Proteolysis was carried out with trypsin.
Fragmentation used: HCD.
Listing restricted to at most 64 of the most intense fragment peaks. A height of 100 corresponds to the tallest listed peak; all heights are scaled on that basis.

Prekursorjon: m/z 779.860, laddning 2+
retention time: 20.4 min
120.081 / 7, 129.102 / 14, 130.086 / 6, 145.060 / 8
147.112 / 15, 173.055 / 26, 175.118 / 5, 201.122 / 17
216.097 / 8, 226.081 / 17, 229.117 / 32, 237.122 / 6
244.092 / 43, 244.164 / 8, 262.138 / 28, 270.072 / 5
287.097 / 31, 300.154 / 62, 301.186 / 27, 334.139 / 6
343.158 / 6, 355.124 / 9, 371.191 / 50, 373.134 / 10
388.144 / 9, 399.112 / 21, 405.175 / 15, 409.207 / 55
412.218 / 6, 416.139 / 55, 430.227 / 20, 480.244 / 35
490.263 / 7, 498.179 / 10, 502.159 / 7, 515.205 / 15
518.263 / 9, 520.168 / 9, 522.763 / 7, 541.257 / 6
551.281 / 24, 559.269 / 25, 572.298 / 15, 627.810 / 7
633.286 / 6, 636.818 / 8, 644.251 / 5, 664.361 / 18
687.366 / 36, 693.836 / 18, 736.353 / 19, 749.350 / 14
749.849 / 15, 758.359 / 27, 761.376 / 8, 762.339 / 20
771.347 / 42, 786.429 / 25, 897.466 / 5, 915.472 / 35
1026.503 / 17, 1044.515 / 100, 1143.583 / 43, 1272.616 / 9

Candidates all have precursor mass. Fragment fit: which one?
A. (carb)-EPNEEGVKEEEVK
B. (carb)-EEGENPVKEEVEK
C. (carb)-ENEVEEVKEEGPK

C, (carb)-ENEVEEVKEEGPK. Matched b and y ions: 3 for A, 3 for B and 20 for C.

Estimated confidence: 99%
Peak assignments: 147.112 is y_1 +K, 244.164 is y_2 +P, 301.186 is y_3 +G, 430.227 is y_4 +E, 559.269 is y_5 +E, 687.366 is y_6 +K, 786.429 is y_7 +V, 915.472 is y_8 +E, 1044.515 is y_9 +E, 522.763 is y_9++, 1143.583 is y_10 +V, 572.298 is y_10++, 1272.616 is y_11 +E, 636.818 is y_11++, 693.836 is y_12++ +N, 173.055 is b_1 +(carb)-E, 287.097 is b_2 +N, 416.139 is b_3 +E, 515.205 is b_4 +V, 644.251 is b_5 +E, 129.102 is y_1-H2O, 130.086 is y_1-NH3, 412.218 is y_4-H2O, 541.257 is y_5-H2O, 897.466 is y_8-H2O, 1026.503 is y_9-H2O, 627.810 is y_11-H2O++, 270.072 is b_2-NH3, 399.112 is b_3-NH3, 498.179 is b_4-NH3, 145.060 is a_1, 388.144 is a_3, 771.347 is prec-NH3++, 201.122 is internal EV-CO, 216.097 is internal NE-CO, 226.081 is internal NE-H2O, 229.117 is internal EV, 244.092 is internal NE, 343.158 is internal NEV